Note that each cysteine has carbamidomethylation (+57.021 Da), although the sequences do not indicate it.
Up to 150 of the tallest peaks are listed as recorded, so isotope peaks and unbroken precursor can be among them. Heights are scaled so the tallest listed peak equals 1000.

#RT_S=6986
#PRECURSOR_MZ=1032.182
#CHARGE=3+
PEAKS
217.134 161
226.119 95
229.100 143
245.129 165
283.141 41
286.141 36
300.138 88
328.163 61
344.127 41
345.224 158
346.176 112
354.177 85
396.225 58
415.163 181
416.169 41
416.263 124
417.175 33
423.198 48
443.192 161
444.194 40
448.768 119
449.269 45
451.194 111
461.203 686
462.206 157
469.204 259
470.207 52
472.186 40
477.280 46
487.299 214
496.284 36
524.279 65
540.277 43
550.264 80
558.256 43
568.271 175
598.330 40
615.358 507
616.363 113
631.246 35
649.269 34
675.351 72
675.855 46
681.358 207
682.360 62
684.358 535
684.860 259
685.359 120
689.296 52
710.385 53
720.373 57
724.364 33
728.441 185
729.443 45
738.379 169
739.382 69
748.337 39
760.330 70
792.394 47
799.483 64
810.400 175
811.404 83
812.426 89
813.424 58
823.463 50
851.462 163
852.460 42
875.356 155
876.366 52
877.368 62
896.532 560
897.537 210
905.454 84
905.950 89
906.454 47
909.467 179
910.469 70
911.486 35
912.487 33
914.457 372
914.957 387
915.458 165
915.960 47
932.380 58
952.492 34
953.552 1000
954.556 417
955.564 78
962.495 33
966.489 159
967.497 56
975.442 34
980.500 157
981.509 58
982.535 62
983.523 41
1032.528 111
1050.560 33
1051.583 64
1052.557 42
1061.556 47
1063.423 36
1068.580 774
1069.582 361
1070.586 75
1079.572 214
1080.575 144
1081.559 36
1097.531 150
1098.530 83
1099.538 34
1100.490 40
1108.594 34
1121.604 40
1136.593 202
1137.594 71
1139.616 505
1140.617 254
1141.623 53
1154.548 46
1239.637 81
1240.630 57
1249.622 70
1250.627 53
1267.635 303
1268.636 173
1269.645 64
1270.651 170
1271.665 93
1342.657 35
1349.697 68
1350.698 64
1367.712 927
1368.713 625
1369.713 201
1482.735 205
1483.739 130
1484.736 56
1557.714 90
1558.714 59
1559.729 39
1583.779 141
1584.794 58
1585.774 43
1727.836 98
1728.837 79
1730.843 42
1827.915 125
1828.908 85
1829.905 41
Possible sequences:
* GLPGAGADVIEVGMPFTDPMADGPAIQAAGLR - firm, 99%
Mods: none | Chemical formula: C135H216N36O43S2 | Calculated mass: 3093.5263 Da | Cleavages seen: 23 of 31 | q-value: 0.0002 | Stretches of unproven order: G1-A5, G6-A7, D8-V9, G30-R32
Ions assigned:
internal PF-CO: 217.13
internal PGA: 226.12
internal MP: 229.10
internal PF: 245.13
internal PGAG: 283.14
internal ADV: 286.14
internal PMA: 300.14
internal QAAG: 328.16
internal DPM: 344.13
y3: 345.22
internal PFT: 346.18
internal PGAGA: 354.18
b5: 396.23
internal DPMA: 415.16
internal DPMA+i: 416.17
y4: 416.26
y9²⁺: 448.77
y9²⁺+i: 449.27
internal PFTD: 461.20
internal PFTD+i: 462.21
internal PGAGAD: 469.20
internal PGAGAD+i: 470.21
internal PMADG: 472.19
y10²⁺: 477.28
y5: 487.30
a7: 496.28
b7: 524.28
internal PFTDP: 558.26
y6-NH3: 598.33
y6: 615.36
y6+i: 616.36
y14-H2O²⁺: 675.35
y14-H2O²⁺+i: 675.86
y14²⁺: 684.36
y14²⁺+i: 684.86
y14²⁺+2i: 685.36
internal PFTDPM: 689.30
a9: 710.39
b9-H2O: 720.37
y7: 728.44
y7+i: 729.44
b9: 738.38
b9+i: 739.38
y16²⁺: 792.39
y8: 799.48
a10: 823.46
b10: 851.46
b10+i: 852.46
y9: 896.53
y9+i: 897.54
y18-H2O²⁺: 905.45
y18-H2O²⁺+i: 905.95
y18-H2O²⁺+2i: 906.45
y18²⁺: 914.46
y18²⁺+i: 914.96
y18²⁺+2i: 915.46
y18²⁺+3i: 915.96
y10: 953.55
y10+i: 954.56
y10+2i: 955.56
b11-H2O: 962.50
b11: 980.50
b11+i: 981.51
y11-H2O: 1050.56
a12: 1051.58
b12-H2O: 1061.56
y11: 1068.58
y11+i: 1069.58
y11+2i: 1070.59
b12: 1079.57
b12+i: 1080.58
a13: 1108.59
y12-H2O: 1121.60
b13: 1136.59
b13+i: 1137.59
y12: 1139.62
y12+i: 1140.62
y12+2i: 1141.62
a14: 1239.64
a14+i: 1240.63
b14-H2O: 1249.62
b14-H2O+i: 1250.63
b14: 1267.64
b14+i: 1268.64
b14+2i: 1269.65
y13: 1270.65
y13+i: 1271.67
y14-H2O: 1349.70
y14-H2O+i: 1350.70
y14: 1367.71
y14+i: 1368.71
y14+2i: 1369.71
y15: 1482.74
y15+i: 1483.74
y15+2i: 1484.74
y16: 1583.78
y16+i: 1584.79
b18: 1727.84
b18+i: 1728.84
y17: 1730.84
y18: 1827.92
y18+i: 1828.91
y18+2i: 1829.91

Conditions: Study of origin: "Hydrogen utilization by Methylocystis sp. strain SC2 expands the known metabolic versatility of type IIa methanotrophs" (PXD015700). Organism(s): Methylocystis hydrogenophila. Sample details: strain: SC2; material: cells. Digest: trypsin. Instrument = Q Exactive.